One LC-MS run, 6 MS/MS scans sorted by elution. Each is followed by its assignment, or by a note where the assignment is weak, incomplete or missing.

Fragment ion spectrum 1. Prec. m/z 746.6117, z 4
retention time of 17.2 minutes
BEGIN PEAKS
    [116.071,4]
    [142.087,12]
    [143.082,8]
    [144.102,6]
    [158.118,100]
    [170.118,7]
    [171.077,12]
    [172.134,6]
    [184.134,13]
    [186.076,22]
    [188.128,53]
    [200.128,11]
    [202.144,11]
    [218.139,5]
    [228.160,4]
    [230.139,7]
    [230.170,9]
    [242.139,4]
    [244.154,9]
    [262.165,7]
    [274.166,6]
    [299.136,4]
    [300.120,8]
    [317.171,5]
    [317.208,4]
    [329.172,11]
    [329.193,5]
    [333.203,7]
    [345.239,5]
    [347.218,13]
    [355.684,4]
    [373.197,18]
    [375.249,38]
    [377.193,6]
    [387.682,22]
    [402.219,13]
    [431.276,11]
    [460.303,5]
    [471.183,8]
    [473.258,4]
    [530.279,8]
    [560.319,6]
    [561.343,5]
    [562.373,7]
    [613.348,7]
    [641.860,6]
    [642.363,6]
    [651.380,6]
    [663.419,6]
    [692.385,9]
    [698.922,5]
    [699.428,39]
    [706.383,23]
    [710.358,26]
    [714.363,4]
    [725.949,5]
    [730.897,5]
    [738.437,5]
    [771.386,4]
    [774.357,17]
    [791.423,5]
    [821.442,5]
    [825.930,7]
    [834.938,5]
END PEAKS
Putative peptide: (tmt)-GDAGP(ox)AGPK(tmt)GEP(ox)GSP(ox)GENGAP(ox)GQM(ox)GPR
P(correct): 35%
Also possible: none
Precursor neutral mass: 2982.418 Da
Annotated peaks: 230.170 is tag ion, 329.193 is y3, 355.684 is y7-CH4SO++, 387.682 is y7++, 402.219 is b2, 473.258 is b3, 530.279 is b4, 613.348 is b9++, 641.860 is b10++, 642.363 is b10++ 13C, 706.383 is b11++, 710.358 is y7-CH4SO, 714.363 is b6, 771.386 is b7, 774.357 is y7, 791.423 is b13++, 825.930 is b14-H2O++, 834.938 is b14++

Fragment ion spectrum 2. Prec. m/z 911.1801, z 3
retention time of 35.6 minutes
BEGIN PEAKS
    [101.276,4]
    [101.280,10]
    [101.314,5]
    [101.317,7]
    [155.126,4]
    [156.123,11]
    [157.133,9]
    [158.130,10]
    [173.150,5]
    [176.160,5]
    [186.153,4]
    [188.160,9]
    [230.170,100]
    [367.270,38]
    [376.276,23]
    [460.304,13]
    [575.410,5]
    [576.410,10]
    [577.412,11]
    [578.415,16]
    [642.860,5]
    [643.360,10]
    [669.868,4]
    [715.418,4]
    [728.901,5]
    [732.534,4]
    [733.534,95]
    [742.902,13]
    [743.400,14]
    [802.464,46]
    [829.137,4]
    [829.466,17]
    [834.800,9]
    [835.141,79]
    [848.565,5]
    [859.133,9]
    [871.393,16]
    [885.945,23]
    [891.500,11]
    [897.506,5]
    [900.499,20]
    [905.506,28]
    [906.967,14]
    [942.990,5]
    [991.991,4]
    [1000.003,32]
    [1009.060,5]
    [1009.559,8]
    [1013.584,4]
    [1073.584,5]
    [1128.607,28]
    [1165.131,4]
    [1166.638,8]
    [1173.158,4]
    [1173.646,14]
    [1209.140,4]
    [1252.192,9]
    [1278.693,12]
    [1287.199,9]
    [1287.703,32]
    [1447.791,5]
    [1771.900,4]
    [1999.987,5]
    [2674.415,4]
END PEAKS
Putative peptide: unidentified
Precursor neutral mass: 2730.518 Da

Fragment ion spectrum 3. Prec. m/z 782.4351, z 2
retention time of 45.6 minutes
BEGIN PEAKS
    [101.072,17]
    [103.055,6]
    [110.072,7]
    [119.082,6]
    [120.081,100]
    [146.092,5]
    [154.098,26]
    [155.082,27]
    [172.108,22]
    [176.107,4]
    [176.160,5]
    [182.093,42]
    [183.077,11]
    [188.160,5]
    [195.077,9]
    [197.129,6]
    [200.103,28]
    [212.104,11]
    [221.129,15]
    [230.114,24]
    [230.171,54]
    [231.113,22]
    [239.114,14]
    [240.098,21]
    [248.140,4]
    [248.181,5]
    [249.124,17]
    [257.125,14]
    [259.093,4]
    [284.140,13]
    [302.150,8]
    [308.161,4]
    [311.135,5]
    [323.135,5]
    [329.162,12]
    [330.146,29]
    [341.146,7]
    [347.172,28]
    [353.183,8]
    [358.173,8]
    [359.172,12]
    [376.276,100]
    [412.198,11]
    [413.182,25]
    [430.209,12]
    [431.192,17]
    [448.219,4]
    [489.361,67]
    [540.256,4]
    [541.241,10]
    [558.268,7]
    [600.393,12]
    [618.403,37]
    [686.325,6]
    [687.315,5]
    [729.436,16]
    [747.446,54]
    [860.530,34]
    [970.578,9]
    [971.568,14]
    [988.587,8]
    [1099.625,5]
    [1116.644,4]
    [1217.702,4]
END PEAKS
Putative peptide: QAFTQQIEELK(tmt)
P(correct): 99%
Also possible: none
Modified residues: a TMT 6/10/11-plex tag on K11
Chemical formula: C67[13C]4H115N16[15N]O22
Monoisotopic mass: 1562.8507 Da
Precursor mass error: +3.2 ppm
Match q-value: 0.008
Precursor neutral mass: 1562.856 Da
Annotated peaks: 101.072 is a1, 120.081 is imm(F), 172.108 is a2, 182.093 is b2-H2O, 183.077 is b2-NH3, 200.103 is b2, 212.104 is internal-TQ-H2O, 221.129 is internal-FT-CO, 230.114 is internal-TQ, 230.171 is tag ion, 231.113 is internal-FT-H2O, 249.124 is internal-FT, 257.125 is internal-QQ, 259.093 is internal-EE, 329.162 is b3-H2O, 330.146 is b3-NH3, 347.172 is b3, 358.173 is internal-TQQ, 376.276 is y1, 430.209 is b4-H2O, 431.192 is b4-NH3, 448.219 is b4, 489.361 is y2, 558.268 is b5-H2O, 600.393 is y3-H2O, 618.403 is y3, 686.325 is b6-H2O, 687.315 is b6-NH3, 729.436 is y4-H2O, 747.446 is y4, 860.530 is y5, 970.578 is y6-H2O, 971.568 is y6-NH3, 988.587 is y6, 1099.625 is y7-NH3, 1116.644 is y7, 1217.702 is y8

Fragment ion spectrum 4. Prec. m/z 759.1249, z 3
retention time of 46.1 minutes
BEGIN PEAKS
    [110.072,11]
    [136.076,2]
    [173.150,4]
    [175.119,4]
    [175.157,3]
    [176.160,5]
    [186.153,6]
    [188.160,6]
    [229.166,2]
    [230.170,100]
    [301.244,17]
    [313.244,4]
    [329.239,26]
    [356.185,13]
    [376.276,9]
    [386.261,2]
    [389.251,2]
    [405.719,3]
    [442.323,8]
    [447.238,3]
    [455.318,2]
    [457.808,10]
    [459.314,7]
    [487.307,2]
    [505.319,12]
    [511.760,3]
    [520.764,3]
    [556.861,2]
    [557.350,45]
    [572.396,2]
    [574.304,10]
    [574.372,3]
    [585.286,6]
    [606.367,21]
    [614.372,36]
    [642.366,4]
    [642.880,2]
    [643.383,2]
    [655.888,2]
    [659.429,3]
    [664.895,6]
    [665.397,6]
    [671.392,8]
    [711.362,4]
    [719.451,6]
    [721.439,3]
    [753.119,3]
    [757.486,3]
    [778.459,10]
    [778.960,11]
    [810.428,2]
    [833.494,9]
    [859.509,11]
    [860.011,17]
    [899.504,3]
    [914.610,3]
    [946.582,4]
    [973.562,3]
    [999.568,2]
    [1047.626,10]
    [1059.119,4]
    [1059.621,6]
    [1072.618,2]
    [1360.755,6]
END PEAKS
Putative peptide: unidentified
Precursor neutral mass: 2274.353 Da

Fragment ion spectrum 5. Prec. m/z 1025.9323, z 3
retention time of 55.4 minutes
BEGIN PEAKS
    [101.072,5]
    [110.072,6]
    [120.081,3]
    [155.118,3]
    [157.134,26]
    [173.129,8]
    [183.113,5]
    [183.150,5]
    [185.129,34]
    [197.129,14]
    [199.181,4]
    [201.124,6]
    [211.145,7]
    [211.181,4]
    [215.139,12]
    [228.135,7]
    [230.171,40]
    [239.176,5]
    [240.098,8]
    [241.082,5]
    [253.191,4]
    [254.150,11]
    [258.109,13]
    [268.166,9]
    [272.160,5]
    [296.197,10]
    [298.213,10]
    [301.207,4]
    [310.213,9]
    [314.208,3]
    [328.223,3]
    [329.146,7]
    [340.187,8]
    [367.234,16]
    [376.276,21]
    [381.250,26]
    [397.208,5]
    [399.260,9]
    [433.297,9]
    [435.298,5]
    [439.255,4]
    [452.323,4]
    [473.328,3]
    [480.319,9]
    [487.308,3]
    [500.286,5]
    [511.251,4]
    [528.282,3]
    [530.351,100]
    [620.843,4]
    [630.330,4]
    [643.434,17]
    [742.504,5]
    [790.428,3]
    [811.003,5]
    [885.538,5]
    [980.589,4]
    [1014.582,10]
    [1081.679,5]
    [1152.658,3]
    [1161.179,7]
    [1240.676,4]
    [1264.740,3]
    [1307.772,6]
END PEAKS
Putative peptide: ALLTVQEPPSFVK(tmt)EPEPLEVLPGK(tmt)
P(correct): 90%
Also possible: none
Modified residues: a TMT 6/10/11-plex tag on K13 and a TMT 6/10/11-plex tag on K24
Chemical formula: C138[13C]8H237N29[15N]2O40
Monoisotopic mass: 3074.7673 Da
Precursor mass error: +2.5 ppm
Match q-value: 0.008
Precursor neutral mass: 3074.775 Da
Annotated peaks: 101.072 is imm(Q), 120.081 is imm(F), 157.134 is a2, 173.129 is internal-TV-CO, 183.113 is internal-TV-H2O, 183.150 is internal-PL-CO, 185.129 is b2, 197.129 is internal-LT-H2O, 201.124 is internal-TV, 211.145 is internal-PL, 215.139 is internal-LT, 228.135 is internal-VQ, 230.171 is tag ion, 240.098 is internal-QE-H2O, 258.109 is internal-QE, 268.166 is internal-LPG, 296.197 is internal-LTV-H2O, 298.213 is b3, 310.213 is internal-VLP, 314.208 is internal-LTV, 328.223 is internal-LLT, 340.187 is internal-EPL, 367.234 is internal-VLPG, 376.276 is y1, 381.250 is b4-H2O, 399.260 is b4, 433.297 is y2, 439.255 is internal-PLEV, 480.319 is b5-H2O, 487.308 is internal-K(tmt)E, 528.282 is internal-PPSFV, 530.351 is y3, 643.434 is y4, 742.504 is y5, 885.538 is internal-PPSFVK(tmt), 1081.679 is y8, 1152.658 is y17-NH3++, 1161.179 is y17++, 1307.772 is y10

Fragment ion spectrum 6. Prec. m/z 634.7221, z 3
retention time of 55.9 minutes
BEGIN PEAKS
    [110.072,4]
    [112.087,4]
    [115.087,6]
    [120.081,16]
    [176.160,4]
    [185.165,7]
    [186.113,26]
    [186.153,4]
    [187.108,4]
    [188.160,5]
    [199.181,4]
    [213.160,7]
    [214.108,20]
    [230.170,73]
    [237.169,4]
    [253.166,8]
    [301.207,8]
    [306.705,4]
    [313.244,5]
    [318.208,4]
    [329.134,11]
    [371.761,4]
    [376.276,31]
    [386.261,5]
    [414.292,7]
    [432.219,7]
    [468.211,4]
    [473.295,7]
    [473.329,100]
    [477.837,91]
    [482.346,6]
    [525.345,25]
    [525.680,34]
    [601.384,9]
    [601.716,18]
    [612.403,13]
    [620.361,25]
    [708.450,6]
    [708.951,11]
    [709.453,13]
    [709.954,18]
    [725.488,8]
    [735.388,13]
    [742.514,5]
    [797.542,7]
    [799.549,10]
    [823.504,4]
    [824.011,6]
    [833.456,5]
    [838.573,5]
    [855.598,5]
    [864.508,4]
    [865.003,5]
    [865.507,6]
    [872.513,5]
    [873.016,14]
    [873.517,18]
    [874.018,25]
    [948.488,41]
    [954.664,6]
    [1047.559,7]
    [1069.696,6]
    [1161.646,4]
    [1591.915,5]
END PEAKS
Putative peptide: (tmt)-LDFK(succ)DVLLRPK(tmt)
P(correct): 90%
Also possible: none
Modified residues: a TMT 6/10/11-plex tag on the N-terminus, succinylation on K4 and a TMT 6/10/11-plex tag on K11
Chemical formula: C83[13C]8H150N18[15N]2O23
Monoisotopic mass: 1901.1392 Da
Precursor mass error: +2.8 ppm
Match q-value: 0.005
Precursor neutral mass: 1901.144 Da
Annotated peaks: 112.087 is imm(R-NH3), 120.081 is imm(F), 185.165 is internal-VL-CO, 213.160 is internal-VL, 230.170 is tag ion, 237.169 is y2++, 306.705 is y3-NH3++, 371.761 is y4++, 376.276 is y1, 473.329 is y2, 477.837 is y6++, 482.346 is internal-VLLR, 612.403 is y3-NH3, 725.488 is y4-NH3, 742.514 is y4, 833.456 is b4, 838.573 is y5-NH3, 855.598 is y5, 948.488 is b5, 954.664 is y6, 1047.559 is b6, 1069.696 is y7

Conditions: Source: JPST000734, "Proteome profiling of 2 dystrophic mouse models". Sample species: Mus musculus. Proteome profiling of tibialis anterior muscle from wild-type C57BL/6 mice and two dystrophin-deficient Duchenne muscular dystrophy models (mdx and mdx52) at three ages, with three mice per group. Each age was analysed as one TMT10 set containing all three genotypes, then fractionated by peptide isoelectric focusing. Protease: trypsin. Instrument = Q Exactive; fragmentation = HCD.